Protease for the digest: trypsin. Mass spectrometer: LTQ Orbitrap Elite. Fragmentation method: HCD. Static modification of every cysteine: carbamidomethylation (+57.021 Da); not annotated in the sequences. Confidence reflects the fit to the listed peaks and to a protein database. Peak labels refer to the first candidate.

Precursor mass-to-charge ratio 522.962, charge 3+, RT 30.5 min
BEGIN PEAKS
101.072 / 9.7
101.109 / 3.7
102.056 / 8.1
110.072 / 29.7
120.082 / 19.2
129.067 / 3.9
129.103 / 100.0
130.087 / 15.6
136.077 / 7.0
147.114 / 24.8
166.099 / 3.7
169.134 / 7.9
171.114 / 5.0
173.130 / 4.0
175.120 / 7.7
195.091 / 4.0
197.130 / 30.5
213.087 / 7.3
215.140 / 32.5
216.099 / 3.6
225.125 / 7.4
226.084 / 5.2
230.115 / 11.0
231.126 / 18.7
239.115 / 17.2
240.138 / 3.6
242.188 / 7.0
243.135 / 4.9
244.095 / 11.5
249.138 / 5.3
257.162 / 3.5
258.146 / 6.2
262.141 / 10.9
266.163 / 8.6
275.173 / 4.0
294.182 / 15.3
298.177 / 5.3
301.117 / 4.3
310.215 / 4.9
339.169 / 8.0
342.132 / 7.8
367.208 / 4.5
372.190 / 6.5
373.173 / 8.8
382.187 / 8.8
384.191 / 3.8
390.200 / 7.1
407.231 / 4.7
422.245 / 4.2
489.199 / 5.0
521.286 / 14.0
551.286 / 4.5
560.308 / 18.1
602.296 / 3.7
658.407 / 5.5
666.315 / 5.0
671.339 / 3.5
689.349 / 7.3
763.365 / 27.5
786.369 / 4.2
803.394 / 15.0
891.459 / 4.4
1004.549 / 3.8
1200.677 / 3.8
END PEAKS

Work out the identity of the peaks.
147.114 -> y1 +K | 275.173 -> y2 +Q | 422.245 -> y3 +F | 551.286 -> y4 +E | 666.315 -> y5 +D | 763.365 -> y6 +P | 382.187 -> y6(2+) | 891.459 -> y7 +K | 1004.549 -> y8 +L | 1200.677 -> y10 +PV | 266.163 -> b2 +KH | 367.208 -> b3 +T | 129.103 -> y1-H2O | 130.087 -> y1-NH3 | 257.162 -> y2-H2O | 258.146 -> y2-NH3 | 249.138 -> b2-NH3 | 658.407 -> b6-H2O | 101.109 -> a1 | 298.177 -> int. TPV | 310.215 -> int. PVL | 342.132 -> int. PDE | 489.199 -> int. PDEF | 101.072 -> immonium Q | 102.056 -> immonium E | 110.072 -> immonium H | 120.082 -> immonium F

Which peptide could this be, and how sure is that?
KHTPVLKPDEFQK 0.99
Likely co-fragmented peptide: ELNEGLQDK, 2+, precursor 523.27. Ions: 243.135 -> b2 | 262.141 -> y2 | 390.200 -> y3 | 560.308 -> y5 | 689.349 -> y6 | 803.394 -> y7